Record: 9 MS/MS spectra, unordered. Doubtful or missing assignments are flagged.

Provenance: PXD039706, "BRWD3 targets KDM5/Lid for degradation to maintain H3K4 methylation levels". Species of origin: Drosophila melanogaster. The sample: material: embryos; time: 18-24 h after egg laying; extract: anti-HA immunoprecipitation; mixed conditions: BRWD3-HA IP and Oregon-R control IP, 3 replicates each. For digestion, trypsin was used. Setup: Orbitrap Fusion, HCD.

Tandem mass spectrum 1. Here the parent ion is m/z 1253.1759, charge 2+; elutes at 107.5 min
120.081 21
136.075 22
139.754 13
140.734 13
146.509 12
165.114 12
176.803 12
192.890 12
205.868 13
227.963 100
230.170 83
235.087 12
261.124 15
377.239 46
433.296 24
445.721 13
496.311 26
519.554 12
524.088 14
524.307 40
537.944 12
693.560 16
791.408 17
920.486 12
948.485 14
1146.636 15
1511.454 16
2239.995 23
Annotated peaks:
433.296 y2 +GK(+229.16)
791.408 y5 +DNE
377.239 b1 +(+229.16)-F
524.307 b2 +F
496.311 a2
120.081 imm. F
136.075 imm. Y
230.170 intact tag
Best hit: (+229.16)-FFPYYVSNILAGIDNEGK(+229.16)
Chance of being right: 0.60
Not ruled out: nothing close

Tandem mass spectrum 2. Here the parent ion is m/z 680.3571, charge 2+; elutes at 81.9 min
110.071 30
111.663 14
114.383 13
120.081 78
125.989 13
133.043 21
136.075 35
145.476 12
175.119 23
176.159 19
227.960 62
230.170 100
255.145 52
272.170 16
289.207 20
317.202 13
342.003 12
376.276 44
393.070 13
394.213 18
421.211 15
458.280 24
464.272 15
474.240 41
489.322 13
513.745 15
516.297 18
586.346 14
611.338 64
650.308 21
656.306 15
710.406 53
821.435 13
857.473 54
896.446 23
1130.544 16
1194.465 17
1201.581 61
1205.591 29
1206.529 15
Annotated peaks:
175.119 y1 +R
272.170 y2 +P
650.308 y5 +FAC(+57.02)
896.446 y7 +FV
317.202 b1 +(+229.16)-S
464.272 b2 +F
611.338 b3 +F
710.406 b4 +V
857.473 b5 +F
255.145 y2-NH3
513.745 y8-NH3(2+)
289.207 a1
394.213 internal-FFV
120.081 imm. F
133.043 imm. C(cam)
230.170 intact tag
Best hit: (+229.16)-SFFVFAC(+57.02)PR
Chance of being right: 0.99
Not ruled out: nothing close

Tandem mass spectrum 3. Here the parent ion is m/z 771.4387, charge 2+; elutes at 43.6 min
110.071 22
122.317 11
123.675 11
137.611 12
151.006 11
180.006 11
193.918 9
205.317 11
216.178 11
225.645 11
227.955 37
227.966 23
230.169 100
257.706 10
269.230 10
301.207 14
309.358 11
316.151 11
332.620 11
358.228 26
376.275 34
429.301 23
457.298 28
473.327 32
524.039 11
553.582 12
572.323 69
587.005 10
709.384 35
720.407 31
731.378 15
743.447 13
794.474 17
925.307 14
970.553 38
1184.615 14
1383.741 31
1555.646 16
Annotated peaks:
376.275 y1 +K(+229.16)
720.407 y4 +TNE
970.553 y6 +HI
301.207 b1 +(+229.16)-A
358.228 b2 +G
457.298 b3 +V
572.323 b4 +D
709.384 b5 +H
429.301 a3
110.071 imm. H
230.169 intact tag
Best hit: (+229.16)-AGVDHITNEK(+229.16)
Chance of being right: 0.99
Not ruled out: nothing close

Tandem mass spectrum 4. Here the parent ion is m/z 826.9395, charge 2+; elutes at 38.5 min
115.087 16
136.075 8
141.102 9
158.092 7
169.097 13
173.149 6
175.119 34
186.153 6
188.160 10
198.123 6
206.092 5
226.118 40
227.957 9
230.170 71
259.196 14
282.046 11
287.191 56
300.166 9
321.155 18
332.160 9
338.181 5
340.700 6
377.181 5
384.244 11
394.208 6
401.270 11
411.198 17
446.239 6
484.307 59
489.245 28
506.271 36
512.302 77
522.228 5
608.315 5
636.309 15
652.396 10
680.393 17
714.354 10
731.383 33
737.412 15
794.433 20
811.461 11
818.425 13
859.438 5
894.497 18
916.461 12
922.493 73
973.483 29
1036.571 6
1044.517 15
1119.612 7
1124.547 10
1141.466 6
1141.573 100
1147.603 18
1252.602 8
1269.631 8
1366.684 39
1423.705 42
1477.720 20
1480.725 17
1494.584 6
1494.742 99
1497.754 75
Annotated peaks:
175.119 y1 +R
338.181 y2 +Y
506.271 y4 +PA
731.383 y6 +PQ
859.438 y7 +Q
916.461 y8 +G
973.483 y9 +G
1044.517 y10 +A
1141.573 y11 +P
1269.631 y12 +Q
1366.684 y13 +P
287.191 b1 +(+229.16)-G
384.244 b2 +P
512.302 b3 +Q
680.393 b5 +PA
737.412 b6 +G
794.433 b7 +G
922.493 b8 +Q
1147.603 b10 +PQ
158.092 y1-NH3
321.155 y2-NH3
489.245 y4-NH3
714.354 y6-NH3
1124.547 y11-NH3
1252.602 y12-NH3
259.196 a1
484.307 a3
652.396 a5
894.497 a8
1119.612 a10
818.425 prec-NH3(2+)
141.102 internal-PA-CO
169.097 internal-PA
198.123 internal-PQ-CO
226.118 internal-PQ
332.160 internal-PAY
394.208 internal-PQPA
411.198 internal-GQPQ
136.075 imm. Y
230.170 intact tag
Best hit: (+229.16)-GPQPAGGQPQPAYR
Chance of being right: 0.99
Not ruled out: nothing close

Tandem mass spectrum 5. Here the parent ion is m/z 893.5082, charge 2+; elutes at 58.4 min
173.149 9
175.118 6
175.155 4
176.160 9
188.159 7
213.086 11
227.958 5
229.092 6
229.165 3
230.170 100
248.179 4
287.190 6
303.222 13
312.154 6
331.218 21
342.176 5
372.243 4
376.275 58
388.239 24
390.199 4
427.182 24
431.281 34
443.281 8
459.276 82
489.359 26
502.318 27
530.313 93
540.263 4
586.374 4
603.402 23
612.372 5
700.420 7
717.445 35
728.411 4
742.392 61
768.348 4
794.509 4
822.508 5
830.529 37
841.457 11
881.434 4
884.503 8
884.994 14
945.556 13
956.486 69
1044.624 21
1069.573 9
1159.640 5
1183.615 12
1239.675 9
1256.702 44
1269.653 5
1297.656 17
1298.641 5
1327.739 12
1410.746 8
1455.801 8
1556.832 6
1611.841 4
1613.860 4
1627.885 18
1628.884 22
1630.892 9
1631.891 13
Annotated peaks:
376.275 y1 +K(+229.16)
489.359 y2 +I
603.402 y3 +N
717.445 y4 +N
830.529 y5 +I
945.556 y6 +D
1044.624 y7 +V
1159.640 y8 +D
1256.702 y9 +P
1327.739 y10 +A
1455.801 y12 +GA
331.218 b1 +(+229.16)-T
388.239 b2 +G
459.276 b3 +A
530.313 b4 +A
742.392 b6 +PD
841.457 b7 +V
956.486 b8 +D
1069.573 b9 +I
1183.615 b10 +N
1297.656 b11 +N
1410.746 b12 +I
586.374 y3-NH3
700.420 y4-NH3
1239.675 y9-NH3
303.222 a1
431.281 a3
502.318 a4
884.503 prec-H2O(2+)
884.994 prec-NH3(2+)
213.086 internal-PD
229.092 internal-NN
312.154 internal-PDV
342.176 internal-INN
427.182 internal-PDVD
540.263 internal-PDVDI
230.170 intact tag
Best hit: (+229.16)-TGAAPDVDINNIK(+229.16)
Chance of being right: 0.99
Not ruled out: nothing close

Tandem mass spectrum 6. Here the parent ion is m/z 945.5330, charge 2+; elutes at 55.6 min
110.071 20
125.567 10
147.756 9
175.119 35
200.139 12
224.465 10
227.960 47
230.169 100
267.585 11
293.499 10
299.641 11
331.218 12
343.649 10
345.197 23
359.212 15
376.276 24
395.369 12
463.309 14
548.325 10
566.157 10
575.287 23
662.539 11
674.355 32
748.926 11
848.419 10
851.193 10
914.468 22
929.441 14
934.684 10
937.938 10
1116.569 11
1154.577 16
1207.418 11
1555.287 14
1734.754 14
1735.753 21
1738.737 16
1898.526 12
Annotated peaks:
376.276 y1 +K(+229.16)
463.309 y2 +S
331.218 b1 +(+229.16)-T
575.287 b3 +ED
674.355 b4 +V
848.419 b6 +SS
230.169 intact tag
Best hit: (+229.16)-TEDVSSGPLLAQSK(+229.16)
Chance of being right: 0.90
Not ruled out: nothing close

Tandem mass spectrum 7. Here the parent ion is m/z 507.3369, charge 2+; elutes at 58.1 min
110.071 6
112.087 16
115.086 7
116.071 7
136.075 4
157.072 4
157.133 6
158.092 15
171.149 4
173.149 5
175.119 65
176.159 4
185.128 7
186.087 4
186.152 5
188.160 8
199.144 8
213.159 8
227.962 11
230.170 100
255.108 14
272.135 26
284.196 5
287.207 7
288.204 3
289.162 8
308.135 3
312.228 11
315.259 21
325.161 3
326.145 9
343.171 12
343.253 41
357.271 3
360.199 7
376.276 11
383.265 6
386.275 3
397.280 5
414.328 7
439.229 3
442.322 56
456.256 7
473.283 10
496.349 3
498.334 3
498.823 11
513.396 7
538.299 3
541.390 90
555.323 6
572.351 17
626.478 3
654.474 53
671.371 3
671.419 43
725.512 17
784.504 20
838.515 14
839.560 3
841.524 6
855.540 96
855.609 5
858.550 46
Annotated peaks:
175.119 y1 +R
289.162 y2 +N
360.199 y3 +A
473.283 y4 +L
572.351 y5 +V
671.419 y6 +V
343.253 b1 +(+229.16)-L
442.322 b2 +V
541.390 b3 +V
654.474 b4 +L
725.512 b5 +A
839.560 b6 +N
158.092 y1-NH3
272.135 y2-NH3
343.171 y3-NH3
456.256 y4-NH3
555.323 y5-NH3
315.259 a1
414.328 a2
513.396 a3
626.478 a4
498.334 prec-H2O(2+)
498.823 prec-NH3(2+)
157.133 internal-LA-CO
171.149 internal-VV-CO
185.128 internal-LA
186.087 internal-AN
199.144 internal-VV
213.159 internal-VL
284.196 internal-VLA
312.228 internal-VVL
383.265 internal-VVLA
112.087 imm. R-NH3
230.170 intact tag
Best hit: (+229.16)-LVVLANR
Chance of being right: 0.99
Not ruled out: nothing close

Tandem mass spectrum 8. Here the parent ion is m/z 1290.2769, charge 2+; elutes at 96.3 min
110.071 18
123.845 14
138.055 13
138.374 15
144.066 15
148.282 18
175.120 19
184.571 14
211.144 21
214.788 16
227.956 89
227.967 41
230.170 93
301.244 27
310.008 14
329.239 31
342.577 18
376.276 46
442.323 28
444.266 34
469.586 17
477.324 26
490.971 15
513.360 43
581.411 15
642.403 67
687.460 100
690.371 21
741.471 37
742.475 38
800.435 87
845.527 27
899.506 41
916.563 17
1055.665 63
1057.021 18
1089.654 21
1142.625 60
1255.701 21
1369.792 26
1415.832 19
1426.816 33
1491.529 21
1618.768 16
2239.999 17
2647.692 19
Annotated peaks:
376.276 y1 +K(+229.16)
477.324 y2 +T
687.460 y4 +PL
845.527 y6 +SA
1055.665 y8 +PL
329.239 b1 +(+229.16)-V
442.323 b2 +L
513.360 b3 +A
642.403 b4 +E
741.471 b5 +V
1142.625 b9
1255.701 b10 +L
301.244 a1
230.170 intact tag
Best hit: (+229.16)-VLAEVTGQDLLGVPLSAPLTK(+229.16)
Chance of being right: 0.99
Not ruled out: nothing close

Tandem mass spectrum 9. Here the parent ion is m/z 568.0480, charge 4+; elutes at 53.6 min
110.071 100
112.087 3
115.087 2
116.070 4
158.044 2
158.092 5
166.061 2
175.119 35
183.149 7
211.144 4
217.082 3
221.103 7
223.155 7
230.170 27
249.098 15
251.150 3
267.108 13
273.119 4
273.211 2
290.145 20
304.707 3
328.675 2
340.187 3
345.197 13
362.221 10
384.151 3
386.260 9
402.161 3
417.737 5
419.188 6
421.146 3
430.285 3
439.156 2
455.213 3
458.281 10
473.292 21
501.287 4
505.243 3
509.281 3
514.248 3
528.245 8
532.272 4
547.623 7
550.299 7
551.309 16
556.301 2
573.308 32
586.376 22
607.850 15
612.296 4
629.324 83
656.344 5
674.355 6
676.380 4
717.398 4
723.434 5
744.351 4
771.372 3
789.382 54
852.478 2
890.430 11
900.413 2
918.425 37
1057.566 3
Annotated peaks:
175.119 y1 +R
290.145 y2 +D
419.188 y3 +E
532.272 y4 +I
629.324 y5 +P
744.351 y6 +D
551.309 y7(2+) +K(+229.16)
607.850 y8(2+) +I
676.380 y9(2+) +H
345.197 b1 +(+229.16)-D
458.281 b2 +L
573.308 b3 +D
674.355 b4 +T
789.382 b5 +D
918.425 b6 +E
528.245 b7(2+) +H
509.281 b9(3+) +IK(+229.16)
547.623 b10(3+) +D
158.092 y1-NH3
273.119 y2-NH3
402.161 y3-NH3
612.296 y5-NH3
656.344 b4-H2O
771.372 b5-H2O
900.413 b6-H2O
430.285 a2
890.430 a6
183.149 internal-PI-CO
211.144 internal-PI
217.082 internal-DT
223.155 internal-HI-CO
249.098 internal-EH-H2O
251.150 internal-HI
267.108 internal-EH
340.187 internal-PIE
455.213 internal-DPIE
473.292 internal-K(+229.16)D
586.376 internal-IK(+229.16)D
723.434 internal-HIK(+229.16)D
110.071 imm. H
112.087 imm. R-NH3
230.170 intact tag
Best hit: (+229.16)-DLDTDEHIK(+229.16)DPIEDR
Chance of being right: 0.99
Not ruled out: nothing close